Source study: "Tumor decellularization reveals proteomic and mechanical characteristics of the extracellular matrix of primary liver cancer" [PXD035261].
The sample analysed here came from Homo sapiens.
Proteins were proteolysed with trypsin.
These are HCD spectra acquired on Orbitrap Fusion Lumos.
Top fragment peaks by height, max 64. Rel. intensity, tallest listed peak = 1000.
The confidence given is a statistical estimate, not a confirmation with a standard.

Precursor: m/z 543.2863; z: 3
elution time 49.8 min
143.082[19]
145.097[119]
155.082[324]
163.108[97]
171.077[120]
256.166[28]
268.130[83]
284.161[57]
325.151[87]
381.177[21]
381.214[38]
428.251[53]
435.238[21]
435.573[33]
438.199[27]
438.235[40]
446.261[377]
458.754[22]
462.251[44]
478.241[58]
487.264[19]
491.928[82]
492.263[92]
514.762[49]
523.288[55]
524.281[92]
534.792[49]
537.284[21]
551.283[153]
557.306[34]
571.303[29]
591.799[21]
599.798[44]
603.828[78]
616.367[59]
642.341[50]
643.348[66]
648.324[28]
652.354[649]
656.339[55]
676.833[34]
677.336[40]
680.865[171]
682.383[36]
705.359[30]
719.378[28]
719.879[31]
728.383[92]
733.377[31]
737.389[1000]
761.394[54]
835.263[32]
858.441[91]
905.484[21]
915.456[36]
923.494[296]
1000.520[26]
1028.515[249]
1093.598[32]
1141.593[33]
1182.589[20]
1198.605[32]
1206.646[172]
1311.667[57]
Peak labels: none made
Suggested sequence: none found